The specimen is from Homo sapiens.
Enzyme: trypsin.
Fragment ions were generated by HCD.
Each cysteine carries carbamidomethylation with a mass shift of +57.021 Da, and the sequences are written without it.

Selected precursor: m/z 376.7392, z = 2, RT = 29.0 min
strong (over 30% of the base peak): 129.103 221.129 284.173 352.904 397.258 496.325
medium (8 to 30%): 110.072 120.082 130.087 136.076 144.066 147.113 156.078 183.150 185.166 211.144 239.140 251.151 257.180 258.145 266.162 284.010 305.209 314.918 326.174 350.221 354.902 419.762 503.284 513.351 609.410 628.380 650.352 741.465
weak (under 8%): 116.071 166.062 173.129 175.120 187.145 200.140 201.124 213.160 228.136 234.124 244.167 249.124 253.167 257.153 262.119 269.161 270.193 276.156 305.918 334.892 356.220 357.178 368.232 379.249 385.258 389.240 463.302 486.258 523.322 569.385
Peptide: [Acetyl]-TIVIHK
Estimated probability: 0.80
Alternatives: [Acetyl]-TLVIHK 0.15
These differ only by I and L, which have the same mass.
Observed mass: 751.464 Da
Peak identities (best match):
- y4, 496.33
- y1-18, 129.10
- y2, 284.17
- y3, 397.26
- imm H, 110.07
- y5, 609.41
- b2-18, 239.14
- y2-18, 266.16
- VIH internal, 350.22
- y1, 147.11
- y1-17, 130.09
- b1, 144.07
- y5^2, 305.21
- a1, 116.07
- b3, 356.22
- IVIH internal, 463.30
- y3-18, 379.25
- b2, 257.15